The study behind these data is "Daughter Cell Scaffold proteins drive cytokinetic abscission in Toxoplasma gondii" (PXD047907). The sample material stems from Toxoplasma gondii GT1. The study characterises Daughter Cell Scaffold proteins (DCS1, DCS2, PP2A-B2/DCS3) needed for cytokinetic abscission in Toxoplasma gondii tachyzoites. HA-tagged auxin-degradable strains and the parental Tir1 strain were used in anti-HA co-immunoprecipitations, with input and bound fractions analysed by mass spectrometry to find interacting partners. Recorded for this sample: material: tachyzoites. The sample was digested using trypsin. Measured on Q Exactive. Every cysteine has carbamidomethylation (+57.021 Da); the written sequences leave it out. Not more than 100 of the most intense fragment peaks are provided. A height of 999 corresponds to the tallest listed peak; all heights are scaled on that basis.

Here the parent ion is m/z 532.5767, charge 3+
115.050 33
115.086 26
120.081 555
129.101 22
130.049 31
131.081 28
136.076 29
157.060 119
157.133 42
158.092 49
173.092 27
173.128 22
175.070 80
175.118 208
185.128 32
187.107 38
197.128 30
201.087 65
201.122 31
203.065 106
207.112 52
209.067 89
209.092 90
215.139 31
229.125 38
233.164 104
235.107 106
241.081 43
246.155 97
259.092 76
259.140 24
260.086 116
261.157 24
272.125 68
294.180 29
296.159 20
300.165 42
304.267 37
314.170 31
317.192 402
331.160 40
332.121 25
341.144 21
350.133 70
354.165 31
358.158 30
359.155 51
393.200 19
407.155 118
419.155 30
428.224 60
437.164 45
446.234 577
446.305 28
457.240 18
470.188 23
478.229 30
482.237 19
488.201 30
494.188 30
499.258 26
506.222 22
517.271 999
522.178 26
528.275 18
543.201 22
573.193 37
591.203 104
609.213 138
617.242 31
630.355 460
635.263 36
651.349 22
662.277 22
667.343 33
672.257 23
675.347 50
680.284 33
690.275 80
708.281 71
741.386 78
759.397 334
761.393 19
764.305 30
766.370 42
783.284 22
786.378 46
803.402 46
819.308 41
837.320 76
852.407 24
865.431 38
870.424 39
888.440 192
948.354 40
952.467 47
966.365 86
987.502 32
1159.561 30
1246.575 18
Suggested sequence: SDFSGDVEELAEAAR
Confidence in the match: 0.99
Elemental formula: C66H102N18O28 | Calculated monoisotopic mass: 1594.7111 Da | Mass error: -1.8 ppm | Explained intensity: 77% | Neutral mass: 1594.708 Da
Matched peaks: 175.118 (y1) | 246.155 (y2) | 317.192 (y3) | 446.234 (y4) | 517.271 (y5) | 259.140 (y5^2) | 630.355 (y6) | 759.397 (y7) | 888.440 (y8) | 987.502 (y9) | 1159.561 (y11) | 203.065 (b2) | 350.133 (b3) | 437.164 (b4) | 494.188 (b5) | 609.213 (b6) | 708.281 (b7) | 837.320 (b8) | 966.365 (b9) | 158.092 (y1-NH3) | 300.165 (y3-NH3) | 428.224 (y4-H2O) | 499.258 (y5-H2O) | 741.386 (y7-H2O) | 870.424 (y8-H2O) | 332.121 (b3-H2O) | 419.155 (b4-H2O) | 591.203 (b6-H2O) | 690.275 (b7-H2O) | 819.308 (b8-H2O) | 948.354 (b9-H2O) | 175.070 (a2) | 680.284 (a7) | 157.133 (int. LA-CO) | 173.092 (int. AE-CO) | 185.128 (int. LA) | 201.087 (int. AE) | 207.112 (int. FS-CO) | 235.107 (int. FS) | 241.081 (int. EE-H2O) | 259.092 (int. EE) | 260.086 (int. SGD) | 272.125 (int. GDV) | 296.159 (int. ELA-H2O) | 314.170 (int. ELA) | 358.158 (int. VEE) | 359.155 (int. SGDV) | 407.155 (int. DFSG) | 120.081 (imm(F))